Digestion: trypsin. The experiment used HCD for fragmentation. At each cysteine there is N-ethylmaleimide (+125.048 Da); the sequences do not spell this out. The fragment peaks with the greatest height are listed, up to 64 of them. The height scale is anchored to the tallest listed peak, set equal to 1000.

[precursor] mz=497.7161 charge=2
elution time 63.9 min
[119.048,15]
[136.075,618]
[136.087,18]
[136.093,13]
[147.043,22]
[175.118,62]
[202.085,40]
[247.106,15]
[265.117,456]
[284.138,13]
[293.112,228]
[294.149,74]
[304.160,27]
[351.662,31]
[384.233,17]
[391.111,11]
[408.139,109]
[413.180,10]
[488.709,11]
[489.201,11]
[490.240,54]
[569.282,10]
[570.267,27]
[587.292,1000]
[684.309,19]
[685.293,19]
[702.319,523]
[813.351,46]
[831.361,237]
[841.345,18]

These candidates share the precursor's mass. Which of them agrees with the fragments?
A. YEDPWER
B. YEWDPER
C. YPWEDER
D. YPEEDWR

A, peptide YEDPWER. b and y ions matched in the spectrum: 10 for A, 6 for B, 3 for C and 2 for D.

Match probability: 99%
Ion assignments: {"136.075": "imm Y", "175.118": "y1", "265.117": "a2", "284.138": "int PW", "293.112": "b2", "294.149": "y4^2", "304.160": "y2", "351.662": "y5^2", "408.139": "b3", "413.180": "int PWE", "488.709": "precursor-18^2", "489.201": "precursor-17^2", "490.240": "y3", "569.282": "y4-18", "570.267": "y4-17", "587.292": "y4", "684.309": "y5-18", "685.293": "y5-17", "702.319": "y5", "813.351": "y6-18", "831.361": "y6"}